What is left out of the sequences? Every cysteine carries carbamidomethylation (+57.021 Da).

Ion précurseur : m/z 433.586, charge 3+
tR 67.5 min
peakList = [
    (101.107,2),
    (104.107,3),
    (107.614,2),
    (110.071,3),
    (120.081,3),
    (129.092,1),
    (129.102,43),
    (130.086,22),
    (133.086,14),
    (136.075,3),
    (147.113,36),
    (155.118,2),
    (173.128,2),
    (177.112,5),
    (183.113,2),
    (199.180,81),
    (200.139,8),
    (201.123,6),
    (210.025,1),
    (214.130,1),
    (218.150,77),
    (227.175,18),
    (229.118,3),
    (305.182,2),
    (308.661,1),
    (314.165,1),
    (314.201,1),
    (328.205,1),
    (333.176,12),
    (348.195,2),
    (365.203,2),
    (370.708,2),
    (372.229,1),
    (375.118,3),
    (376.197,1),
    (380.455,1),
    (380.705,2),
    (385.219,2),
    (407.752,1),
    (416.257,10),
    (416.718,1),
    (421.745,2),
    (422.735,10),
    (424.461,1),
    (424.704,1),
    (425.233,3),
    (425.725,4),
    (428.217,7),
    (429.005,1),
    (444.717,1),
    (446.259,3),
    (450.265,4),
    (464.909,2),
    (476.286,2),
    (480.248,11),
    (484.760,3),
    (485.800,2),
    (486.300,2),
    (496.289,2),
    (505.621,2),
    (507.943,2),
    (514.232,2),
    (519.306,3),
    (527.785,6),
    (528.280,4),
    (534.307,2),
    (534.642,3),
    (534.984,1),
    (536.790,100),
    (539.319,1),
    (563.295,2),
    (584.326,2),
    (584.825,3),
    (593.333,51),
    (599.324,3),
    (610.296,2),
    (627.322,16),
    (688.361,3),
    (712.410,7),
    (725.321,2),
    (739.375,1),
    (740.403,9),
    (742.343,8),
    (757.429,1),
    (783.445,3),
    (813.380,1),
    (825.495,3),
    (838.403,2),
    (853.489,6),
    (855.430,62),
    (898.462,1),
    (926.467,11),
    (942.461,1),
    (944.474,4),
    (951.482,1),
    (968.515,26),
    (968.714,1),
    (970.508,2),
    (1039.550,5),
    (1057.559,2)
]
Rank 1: LLLDRGGQIDAK
Certainty: secure
Also possible: n/a
Mods: none
Calculated monoisotopic mass: 1297.7354 Da
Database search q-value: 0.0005
Source protein: Ankyrin-2 (ANK2, Q01484)
Species: Homo sapiens
Measured neutral mass: 1297.736 Da
What each peak is: 101.11 immonium K; 129.10 y1-H2O; 130.09 y1-NH3; 147.11 y1; 199.18 a2; 200.14 y2-H2O; 201.12 y2-NH3; 214.13 RG internal; 218.15 y2; 227.18 b2; 229.12 LD internal; 333.18 y3; 385.22 LDR internal; 422.74 y8++; 428.22 QIDA internal; 446.26 y4; 480.25 y9++; 527.79 y10-H2O++; 528.28 y10-NH3++; 536.79 y10++; 584.33 y11-H2O++; 584.83 y11-NH3++; 593.33 y11++; 688.36 y7; 825.50 a8; 853.49 b8; 942.46 y9-NH3

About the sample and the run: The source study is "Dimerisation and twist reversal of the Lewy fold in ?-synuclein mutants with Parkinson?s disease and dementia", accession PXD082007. Organism of origin: Homo sapiens. Sarkosyl-insoluble pellets dissolved in hexafluoroisopropanol, dried, reduced/alkylated in urea, digested with Lys-C then trypsin, desalted on C18/Poros R3 stage tips; label-free LC-MS/MS on Q Exactive Plus Orbitrap. The sample was digested using trypsin. Fragmentation used: HCD.